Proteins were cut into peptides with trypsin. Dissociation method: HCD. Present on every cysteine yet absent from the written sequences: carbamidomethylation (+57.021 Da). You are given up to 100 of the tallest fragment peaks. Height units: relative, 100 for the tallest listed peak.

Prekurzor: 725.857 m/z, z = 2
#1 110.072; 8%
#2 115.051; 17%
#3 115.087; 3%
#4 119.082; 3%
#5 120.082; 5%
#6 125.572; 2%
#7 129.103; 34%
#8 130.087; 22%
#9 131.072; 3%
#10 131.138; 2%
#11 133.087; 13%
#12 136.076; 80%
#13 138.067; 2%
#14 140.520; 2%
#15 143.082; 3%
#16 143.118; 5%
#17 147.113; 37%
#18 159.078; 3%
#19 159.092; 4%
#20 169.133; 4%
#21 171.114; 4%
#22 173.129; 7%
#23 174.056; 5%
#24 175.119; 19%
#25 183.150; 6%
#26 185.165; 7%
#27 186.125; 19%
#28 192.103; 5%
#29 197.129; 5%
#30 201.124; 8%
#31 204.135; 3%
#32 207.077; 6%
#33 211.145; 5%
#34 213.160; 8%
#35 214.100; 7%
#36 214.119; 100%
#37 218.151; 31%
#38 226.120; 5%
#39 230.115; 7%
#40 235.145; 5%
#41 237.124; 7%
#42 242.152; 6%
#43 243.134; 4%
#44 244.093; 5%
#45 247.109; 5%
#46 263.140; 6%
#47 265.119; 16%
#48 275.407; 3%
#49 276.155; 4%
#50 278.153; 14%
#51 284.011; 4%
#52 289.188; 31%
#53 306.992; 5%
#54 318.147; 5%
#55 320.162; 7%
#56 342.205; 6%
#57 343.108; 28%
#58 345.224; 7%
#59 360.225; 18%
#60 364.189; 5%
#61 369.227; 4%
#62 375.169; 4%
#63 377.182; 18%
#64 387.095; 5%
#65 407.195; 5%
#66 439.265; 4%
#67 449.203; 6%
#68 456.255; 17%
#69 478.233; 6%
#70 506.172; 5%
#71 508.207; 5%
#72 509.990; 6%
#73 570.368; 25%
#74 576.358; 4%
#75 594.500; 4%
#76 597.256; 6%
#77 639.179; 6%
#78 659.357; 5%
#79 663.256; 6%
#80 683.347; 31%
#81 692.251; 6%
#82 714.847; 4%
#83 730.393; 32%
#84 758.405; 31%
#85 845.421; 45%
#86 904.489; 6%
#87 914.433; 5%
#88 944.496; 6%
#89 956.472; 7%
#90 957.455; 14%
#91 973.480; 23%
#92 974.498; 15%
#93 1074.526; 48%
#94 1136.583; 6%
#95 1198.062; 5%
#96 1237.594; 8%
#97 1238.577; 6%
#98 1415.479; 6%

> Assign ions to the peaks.
147.113 = y1 | 218.151 = y2 | 289.188 = y3 | 360.225 = y4 | 570.368 = y6 | 730.393 = y7 | 845.421 = y8 | 973.480 = y9 | 1074.526 = y10 | 1237.594 = y11 | 115.051 = b1 | 214.119 = b2 | 377.182 = b3 | 478.233 = b4 | 129.103 = y1-H2O | 130.087 = y1-NH3 | 201.124 = y2-NH3 | 186.125 = a2 | 115.087 = int(AA-CO) | 143.082 = int(AA) | 183.150 = int(PL-CO) | 211.145 = int(PL) | 230.115 = int(TQ) | 235.145 = int(VY-CO) | 237.124 = int(YT-CO) | 244.093 = int(QD) | 247.109 = int(YT-H2O) | 263.140 = int(VY) | 265.119 = int(YT) | 364.189 = int(VYT) | 508.207 = int(YTQD) | 136.076 = immonium Y

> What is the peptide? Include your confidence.
- [Carbamyl]-AVYTQDCPLAAAK - high, 99%